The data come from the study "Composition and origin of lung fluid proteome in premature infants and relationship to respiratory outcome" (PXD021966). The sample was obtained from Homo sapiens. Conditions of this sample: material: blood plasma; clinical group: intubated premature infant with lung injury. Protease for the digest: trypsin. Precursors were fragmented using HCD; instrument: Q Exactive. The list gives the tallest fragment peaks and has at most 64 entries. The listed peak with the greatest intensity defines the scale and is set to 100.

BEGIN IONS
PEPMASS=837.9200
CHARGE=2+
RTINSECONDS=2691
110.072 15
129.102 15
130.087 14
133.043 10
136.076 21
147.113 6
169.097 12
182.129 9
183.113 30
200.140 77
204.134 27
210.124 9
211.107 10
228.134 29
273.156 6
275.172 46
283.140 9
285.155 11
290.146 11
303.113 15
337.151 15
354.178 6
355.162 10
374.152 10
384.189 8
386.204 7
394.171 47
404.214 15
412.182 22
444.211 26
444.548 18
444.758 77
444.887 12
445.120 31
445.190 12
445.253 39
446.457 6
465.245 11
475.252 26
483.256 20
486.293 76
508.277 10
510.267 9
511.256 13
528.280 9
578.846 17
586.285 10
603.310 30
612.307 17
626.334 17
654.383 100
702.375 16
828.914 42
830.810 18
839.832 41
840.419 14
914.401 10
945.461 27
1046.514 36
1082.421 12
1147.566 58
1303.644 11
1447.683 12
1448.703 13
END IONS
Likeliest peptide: QVGSGVTTDQVQAE(cam)AK (confidence 0.45)
Peak identities:
* 129.102 = y1-H2O
* 130.087 = y1-NH3
* 147.113 = y1
* 200.140 = a2
* 210.124 = b2-H2O
* 211.107 = b2-NH3
* 228.134 = b2
* 285.155 = b3
* 354.178 = b4-H2O
* 355.162 = b4-NH3
* 386.204 = y3-H2O
* 404.214 = y3
* 412.182 = b5-NH3
* 444.211 = int. TDQV
* 475.252 = y4
* 510.267 = b6-H2O
* 511.256 = b6-NH3
* 528.280 = b6
* 586.285 = y5-NH3
* 603.310 = y5
* 612.307 = b7-NH3
* 702.375 = y6
* 828.914 = p-H2O²⁺
* 945.461 = y8
* 1046.514 = y9
* 1147.566 = y10
* 1303.644 = y12
* 1447.683 = y14